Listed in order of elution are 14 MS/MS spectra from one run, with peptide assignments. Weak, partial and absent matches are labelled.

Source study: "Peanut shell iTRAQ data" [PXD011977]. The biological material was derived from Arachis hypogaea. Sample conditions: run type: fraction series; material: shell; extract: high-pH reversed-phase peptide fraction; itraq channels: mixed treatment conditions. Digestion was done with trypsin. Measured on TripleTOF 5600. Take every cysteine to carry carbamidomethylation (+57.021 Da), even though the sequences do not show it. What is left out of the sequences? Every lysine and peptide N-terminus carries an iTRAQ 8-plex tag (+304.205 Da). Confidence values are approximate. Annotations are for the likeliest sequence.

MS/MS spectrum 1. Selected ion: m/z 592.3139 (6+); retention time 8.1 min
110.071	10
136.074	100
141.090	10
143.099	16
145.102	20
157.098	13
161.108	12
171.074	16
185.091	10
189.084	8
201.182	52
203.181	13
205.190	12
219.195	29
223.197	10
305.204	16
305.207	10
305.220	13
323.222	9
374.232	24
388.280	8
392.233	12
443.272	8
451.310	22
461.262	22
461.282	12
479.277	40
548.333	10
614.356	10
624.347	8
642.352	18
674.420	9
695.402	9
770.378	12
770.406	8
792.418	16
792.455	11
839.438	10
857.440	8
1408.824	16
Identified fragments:
451.310 → y1
695.402 → y3
792.455 → y4
1408.824 → y7
614.356 → y8^3
392.233 → b1
479.277 → b2
642.352 → b3
770.406 → b4
857.440 → b5
548.333 → y2-H2O
461.262 → b2-H2O
624.347 → b3-H2O
839.438 → b5-H2O
157.098 → int PS-CO
171.074 → int ST-H2O
185.091 → int PS
189.084 → int ST
674.420 → int PSGK
136.074 → imm(Y)
305.220 → tag ion
Peptide matches: {"SSYQSSTTSYAPSGKPSKPEDK": "90%"}
Modified residues: only the fixed ones | Bond coverage: 10 of 21 | From protein: TOM1-like protein (Ahy_A06g030250, A0A445CVN0) | Protein's organism: Arachis hypogaea

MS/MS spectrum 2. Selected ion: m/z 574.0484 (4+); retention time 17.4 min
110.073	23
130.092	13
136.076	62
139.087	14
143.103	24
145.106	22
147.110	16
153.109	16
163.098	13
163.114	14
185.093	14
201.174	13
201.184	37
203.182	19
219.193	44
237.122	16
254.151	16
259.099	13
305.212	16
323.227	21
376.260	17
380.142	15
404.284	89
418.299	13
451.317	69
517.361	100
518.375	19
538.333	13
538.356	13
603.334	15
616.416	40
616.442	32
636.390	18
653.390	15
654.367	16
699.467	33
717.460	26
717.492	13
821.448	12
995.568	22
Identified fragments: none made
Peptide matches: unknown

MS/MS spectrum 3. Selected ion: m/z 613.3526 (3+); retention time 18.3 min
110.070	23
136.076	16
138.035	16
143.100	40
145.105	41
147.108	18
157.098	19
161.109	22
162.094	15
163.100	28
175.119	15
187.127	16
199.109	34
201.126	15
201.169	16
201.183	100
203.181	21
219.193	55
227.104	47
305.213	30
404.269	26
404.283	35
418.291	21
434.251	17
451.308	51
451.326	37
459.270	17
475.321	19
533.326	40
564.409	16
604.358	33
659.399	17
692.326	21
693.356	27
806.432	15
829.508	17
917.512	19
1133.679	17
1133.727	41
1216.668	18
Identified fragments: none made
Peptide matches: no peptide assigned

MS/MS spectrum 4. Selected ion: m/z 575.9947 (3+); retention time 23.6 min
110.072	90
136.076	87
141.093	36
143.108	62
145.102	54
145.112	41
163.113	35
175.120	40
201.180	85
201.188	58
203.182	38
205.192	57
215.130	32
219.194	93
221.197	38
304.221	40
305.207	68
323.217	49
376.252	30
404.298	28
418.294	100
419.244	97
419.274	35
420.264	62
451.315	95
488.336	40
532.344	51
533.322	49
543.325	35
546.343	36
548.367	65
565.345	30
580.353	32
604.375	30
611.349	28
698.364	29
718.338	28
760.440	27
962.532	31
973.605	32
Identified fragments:
451.315 → y1
580.353 → y2
611.349 → y8^2
418.294 → b1
962.532 → b6
305.207 → tag ion
Peptide matches: {"LSLSEQALEK": "85%"}
Modified residues: only the fixed ones | Bond coverage: 5 of 9

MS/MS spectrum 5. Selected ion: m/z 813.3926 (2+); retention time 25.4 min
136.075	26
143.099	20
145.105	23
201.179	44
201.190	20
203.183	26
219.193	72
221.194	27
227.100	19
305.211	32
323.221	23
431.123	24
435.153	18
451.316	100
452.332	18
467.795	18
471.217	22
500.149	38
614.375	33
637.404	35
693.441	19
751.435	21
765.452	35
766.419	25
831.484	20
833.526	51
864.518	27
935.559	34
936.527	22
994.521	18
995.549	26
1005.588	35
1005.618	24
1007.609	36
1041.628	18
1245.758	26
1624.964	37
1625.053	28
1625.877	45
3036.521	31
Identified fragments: none made
Peptide matches: no peptide assigned

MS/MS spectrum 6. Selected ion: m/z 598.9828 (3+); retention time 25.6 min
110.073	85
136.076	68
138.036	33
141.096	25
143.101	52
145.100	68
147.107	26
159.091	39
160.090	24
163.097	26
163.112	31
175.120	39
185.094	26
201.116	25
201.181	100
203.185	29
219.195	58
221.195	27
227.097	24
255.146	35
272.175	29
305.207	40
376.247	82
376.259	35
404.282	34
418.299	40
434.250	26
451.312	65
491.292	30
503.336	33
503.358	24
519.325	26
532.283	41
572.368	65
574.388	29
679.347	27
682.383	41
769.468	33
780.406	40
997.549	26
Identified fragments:
175.120 → y1
769.468 → y7
997.549 → y9
679.347 → b4-H2O
780.406 → b5-H2O
136.076 → imm(Y)
305.207 → tag ion
Peptide matches: {"YASATPMPPSILSR": "60%", "VCESHSKSPR": "15%"}
More than one peptide fits the precursor and some of the fragments.

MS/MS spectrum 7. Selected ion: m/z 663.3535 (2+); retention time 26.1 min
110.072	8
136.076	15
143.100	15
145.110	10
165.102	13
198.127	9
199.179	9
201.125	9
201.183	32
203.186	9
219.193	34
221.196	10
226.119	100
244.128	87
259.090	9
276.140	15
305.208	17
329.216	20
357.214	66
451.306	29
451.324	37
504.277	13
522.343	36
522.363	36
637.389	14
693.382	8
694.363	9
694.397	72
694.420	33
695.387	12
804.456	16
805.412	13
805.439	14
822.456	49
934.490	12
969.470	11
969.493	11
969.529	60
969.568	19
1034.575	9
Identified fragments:
504.277 → y4
805.439 → y7
934.490 → y8
822.456 → b5
244.128 → y4-NH3^2
804.456 → b5-H2O
305.208 → tag ion
Peptide matches: {"SETLSSLER": "75%"}

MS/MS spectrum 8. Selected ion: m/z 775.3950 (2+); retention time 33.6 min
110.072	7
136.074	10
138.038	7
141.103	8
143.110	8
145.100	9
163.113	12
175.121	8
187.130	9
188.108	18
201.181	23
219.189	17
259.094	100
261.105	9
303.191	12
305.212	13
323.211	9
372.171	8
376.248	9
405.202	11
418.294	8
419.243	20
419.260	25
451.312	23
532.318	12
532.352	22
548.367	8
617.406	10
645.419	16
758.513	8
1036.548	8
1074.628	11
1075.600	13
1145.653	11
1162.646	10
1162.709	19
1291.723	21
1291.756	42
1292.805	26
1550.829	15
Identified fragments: none made
Peptide matches: no reliable match

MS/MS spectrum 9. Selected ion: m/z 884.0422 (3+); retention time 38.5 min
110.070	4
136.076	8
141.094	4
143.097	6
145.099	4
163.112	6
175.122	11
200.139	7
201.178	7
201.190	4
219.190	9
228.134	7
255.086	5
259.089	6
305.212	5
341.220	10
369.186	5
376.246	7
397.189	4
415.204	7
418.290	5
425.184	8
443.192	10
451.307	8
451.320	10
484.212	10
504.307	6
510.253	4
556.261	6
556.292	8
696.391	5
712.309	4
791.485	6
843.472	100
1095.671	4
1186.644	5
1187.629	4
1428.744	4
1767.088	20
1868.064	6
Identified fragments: none made
Peptide matches: not identified

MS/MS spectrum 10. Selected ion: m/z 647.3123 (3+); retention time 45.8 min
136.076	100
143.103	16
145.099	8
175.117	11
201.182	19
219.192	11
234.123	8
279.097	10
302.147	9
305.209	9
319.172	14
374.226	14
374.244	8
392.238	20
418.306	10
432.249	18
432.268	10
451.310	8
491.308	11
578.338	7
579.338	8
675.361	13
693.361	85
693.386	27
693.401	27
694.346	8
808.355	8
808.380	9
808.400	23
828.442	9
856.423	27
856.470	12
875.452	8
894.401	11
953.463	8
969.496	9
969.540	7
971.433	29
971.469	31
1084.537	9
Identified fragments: none made
Peptide matches: not identified

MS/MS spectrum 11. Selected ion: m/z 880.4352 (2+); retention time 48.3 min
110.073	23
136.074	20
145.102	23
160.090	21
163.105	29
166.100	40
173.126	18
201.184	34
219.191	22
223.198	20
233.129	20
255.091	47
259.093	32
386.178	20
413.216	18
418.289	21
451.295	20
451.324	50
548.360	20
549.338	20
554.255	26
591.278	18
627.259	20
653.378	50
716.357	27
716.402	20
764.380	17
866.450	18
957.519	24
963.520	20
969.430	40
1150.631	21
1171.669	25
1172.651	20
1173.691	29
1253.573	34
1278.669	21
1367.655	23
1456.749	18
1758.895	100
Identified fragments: none made
Peptide matches: no peptide assigned

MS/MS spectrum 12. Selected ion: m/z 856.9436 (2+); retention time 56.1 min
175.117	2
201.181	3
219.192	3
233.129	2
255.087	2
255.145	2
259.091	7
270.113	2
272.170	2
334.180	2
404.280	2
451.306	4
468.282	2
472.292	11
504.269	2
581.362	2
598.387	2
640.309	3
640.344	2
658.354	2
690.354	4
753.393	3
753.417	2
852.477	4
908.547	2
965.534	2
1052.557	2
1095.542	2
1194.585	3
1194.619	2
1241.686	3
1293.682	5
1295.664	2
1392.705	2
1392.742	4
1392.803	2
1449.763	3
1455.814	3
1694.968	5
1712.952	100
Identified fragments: none made
Peptide matches: no confident match

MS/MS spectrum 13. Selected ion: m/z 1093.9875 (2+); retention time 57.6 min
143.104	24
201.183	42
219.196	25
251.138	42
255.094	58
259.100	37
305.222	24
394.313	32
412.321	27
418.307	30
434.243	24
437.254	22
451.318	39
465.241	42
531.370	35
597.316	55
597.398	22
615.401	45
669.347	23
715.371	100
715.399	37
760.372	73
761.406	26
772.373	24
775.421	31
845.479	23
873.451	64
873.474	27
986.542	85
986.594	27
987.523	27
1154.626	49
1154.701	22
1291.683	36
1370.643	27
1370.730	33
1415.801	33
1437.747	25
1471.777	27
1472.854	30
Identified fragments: none made
Peptide matches: unknown

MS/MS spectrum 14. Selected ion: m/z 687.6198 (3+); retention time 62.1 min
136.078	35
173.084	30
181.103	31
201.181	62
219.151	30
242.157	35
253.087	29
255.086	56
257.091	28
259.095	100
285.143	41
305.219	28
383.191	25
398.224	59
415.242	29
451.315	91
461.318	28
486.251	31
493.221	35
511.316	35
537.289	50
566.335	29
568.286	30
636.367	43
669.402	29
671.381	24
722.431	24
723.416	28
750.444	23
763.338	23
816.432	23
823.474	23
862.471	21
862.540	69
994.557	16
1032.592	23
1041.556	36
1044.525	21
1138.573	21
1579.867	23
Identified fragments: none made
Peptide matches: no reliable match